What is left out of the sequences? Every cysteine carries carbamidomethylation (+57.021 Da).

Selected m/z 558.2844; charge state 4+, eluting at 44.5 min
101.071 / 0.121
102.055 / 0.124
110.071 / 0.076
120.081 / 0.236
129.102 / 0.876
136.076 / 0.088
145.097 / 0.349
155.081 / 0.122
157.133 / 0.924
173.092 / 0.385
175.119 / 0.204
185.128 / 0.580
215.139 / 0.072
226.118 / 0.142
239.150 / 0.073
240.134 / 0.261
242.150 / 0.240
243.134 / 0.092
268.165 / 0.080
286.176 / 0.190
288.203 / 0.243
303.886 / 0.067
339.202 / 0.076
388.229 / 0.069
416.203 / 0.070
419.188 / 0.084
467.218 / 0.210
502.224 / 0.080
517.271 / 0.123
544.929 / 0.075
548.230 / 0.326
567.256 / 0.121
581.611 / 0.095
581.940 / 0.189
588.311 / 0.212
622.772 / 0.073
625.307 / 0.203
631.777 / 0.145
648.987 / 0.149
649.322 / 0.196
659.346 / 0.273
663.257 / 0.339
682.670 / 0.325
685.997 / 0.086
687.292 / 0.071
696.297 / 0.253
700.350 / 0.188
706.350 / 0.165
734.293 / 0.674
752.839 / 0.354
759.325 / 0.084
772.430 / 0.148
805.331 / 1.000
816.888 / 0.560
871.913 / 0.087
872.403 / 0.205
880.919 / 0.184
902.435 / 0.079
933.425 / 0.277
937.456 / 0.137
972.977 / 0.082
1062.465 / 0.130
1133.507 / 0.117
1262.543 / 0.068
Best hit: LATALQKLEEAEKAADES(fo)ER
Probability correct: 90%
Other candidates: none
PTMs: formylation on S18
Elemental formula: C93H156N26O37
Calculated mass: 2229.1125 Da
Precursor mass error: -1.8 ppm
Share of listed intensity explained: 74%
Neutral mass: 2229.108 Da
Residues whose order the peaks leave open: S18-E19
Fragment matches: y7+ (805.331), a2+ (157.133), y6+ (734.293), b2+ (185.128), y14++ (816.888), int. AT (173.092), y13++ (752.839), int. AT-CO (145.097), y5+ (663.257), y4+ (548.230), y18+++ (682.670), y8+ (933.425), y12++ (696.297), int. LQ (242.150), y8++ (467.218), y15-NH3++ (872.403), y1+ (175.119), y16+++ (625.307), y17+++ isotope (649.322), b3+ (286.176), y15++ (880.919), y19+++ (706.350), y17+++ (648.987), y11++ (631.777), y16++ (937.456), y9+ (1062.465), E immonium (102.055), int. AT-H2O (155.081), Q immonium (101.071), y10++ (567.256), y10+ (1133.507), int. LE (243.134), y15-H2O++ (871.913), y3+ (419.188), y17++ (972.977), y13+++ (502.224), b3-H2O+ (268.165), b4-H2O+ (339.202), y14+++ (544.929), y11-H2O++ (622.772), int. LE-CO (215.139), y12-H2O++ (687.292), y11+ (1262.543)

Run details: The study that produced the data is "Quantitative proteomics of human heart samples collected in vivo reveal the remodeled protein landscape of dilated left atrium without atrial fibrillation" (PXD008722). Species of origin: Homo sapiens. Sample conditions: material: right atrium biopsy; clinical group: mitral valve regurgitation; fraction: 1. The digest was prepared with trypsin. Mass spectrometer: Q Exactive. Fragmentation method: HCD.